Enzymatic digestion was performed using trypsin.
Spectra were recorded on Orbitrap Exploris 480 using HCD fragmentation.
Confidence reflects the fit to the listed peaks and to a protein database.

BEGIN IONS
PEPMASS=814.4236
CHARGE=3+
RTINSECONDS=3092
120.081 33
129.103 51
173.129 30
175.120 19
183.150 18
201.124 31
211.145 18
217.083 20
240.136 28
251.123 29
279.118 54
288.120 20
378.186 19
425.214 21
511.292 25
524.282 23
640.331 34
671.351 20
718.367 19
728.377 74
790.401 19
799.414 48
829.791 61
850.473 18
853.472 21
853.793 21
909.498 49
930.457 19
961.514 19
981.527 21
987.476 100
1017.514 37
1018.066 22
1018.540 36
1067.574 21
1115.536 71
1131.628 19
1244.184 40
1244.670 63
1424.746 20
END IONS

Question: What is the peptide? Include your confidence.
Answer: FMVPSGVAVEPLVQGMAGFVYSR [almost certain]

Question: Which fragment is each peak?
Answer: F immonium at 120.081, y1+ at 175.120, internal PL-CO at 183.150, internal PL at 211.145, a2+ at 251.123, b2+ at 279.118, b3+ at 378.186, y3+ at 425.214, internal PSGVAV at 511.292, y4+ at 524.282, y5+ at 671.351, b7+ at 718.367, y6+ at 728.377, y7+ at 799.414, y8+ at 930.457, y9+ at 987.476, b10+ at 1017.514, y10+ at 1115.536, y13+ at 1424.746

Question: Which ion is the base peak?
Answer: m/z 987.476 = y9+; the last 9 residues (GMAGFVYSR), charge 1+.

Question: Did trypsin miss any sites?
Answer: No, none.

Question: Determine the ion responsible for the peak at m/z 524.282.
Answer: The signal at m/z 524.282 corresponds to y4+, namely the last 4 residues (VYSR), charge 1+.